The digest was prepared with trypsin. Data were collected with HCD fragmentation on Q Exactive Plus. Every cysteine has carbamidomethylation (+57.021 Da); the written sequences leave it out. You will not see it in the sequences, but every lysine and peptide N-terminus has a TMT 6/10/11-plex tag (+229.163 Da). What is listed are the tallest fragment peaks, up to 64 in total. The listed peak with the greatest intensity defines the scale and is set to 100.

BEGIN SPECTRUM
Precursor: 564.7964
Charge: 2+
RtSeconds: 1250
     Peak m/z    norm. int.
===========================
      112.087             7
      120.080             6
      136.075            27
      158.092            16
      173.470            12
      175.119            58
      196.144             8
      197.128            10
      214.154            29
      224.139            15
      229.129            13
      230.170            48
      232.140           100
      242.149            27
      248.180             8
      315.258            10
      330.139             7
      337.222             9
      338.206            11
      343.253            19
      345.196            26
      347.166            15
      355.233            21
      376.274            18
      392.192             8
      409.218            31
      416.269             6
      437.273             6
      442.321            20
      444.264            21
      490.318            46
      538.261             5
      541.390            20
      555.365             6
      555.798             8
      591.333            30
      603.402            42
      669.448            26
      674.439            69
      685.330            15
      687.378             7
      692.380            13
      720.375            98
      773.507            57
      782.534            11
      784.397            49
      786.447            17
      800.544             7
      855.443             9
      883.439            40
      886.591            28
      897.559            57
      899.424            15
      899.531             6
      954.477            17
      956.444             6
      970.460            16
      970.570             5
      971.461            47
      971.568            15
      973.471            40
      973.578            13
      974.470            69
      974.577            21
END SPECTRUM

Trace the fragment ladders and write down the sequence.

The neutral mass calculated from the precursor m/z 564.7964 and charge 2+ is 1127.578 Da.

The y-ion series, read from the C-terminus, with a start of 19.018 (water plus a proton):
y1 175.119: +156.101 = R
y3 409.218: +234.099 = a gap (could be A + Y, or F + S, or H + P, in either order)
y4 538.261: +129.043 = E
y5 685.330: +147.069 = F
y6 784.397: +99.067 = V
Subtracting the last y ion from MH+: 344.19 = D with the terminal +229.16

b series (read from the N-terminus; start 1.007, a proton):
b1 345.196: +344.189 = D with the terminal +229.16
b2 444.264: +99.068 = V
b3 591.333: +147.069 = F
b4 720.375: +129.042 = E
b5 883.439: +163.064 = Y
b6 954.477: +71.038 = A
Interval from the last b ion to the full peptide (MH+ less H2O): 156.10 = R

Peptide matched to the spectrum: DVFEYAR, computed mass 1127.581 Da.

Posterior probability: 0.99
Fragment matches:
* 720.38 = b4
* 175.12 = y1
* 784.40 = y6
* 230.17 = whole tag
* 883.44 = b5
* 409.22 = y3
* 591.33 = b3
* 136.08 = immonium Y
* 345.20 = b1
* 444.26 = b2
* 954.48 = b6
* 158.09 = y1-NH3
* 685.33 = y5
* 229.13 = y2-NH3
* 692.38 = a4
* 855.44 = a5
* 392.19 = y3-NH3
* 112.09 = immonium R-NH3
* 120.08 = immonium F
* 416.27 = a2
* 538.26 = y4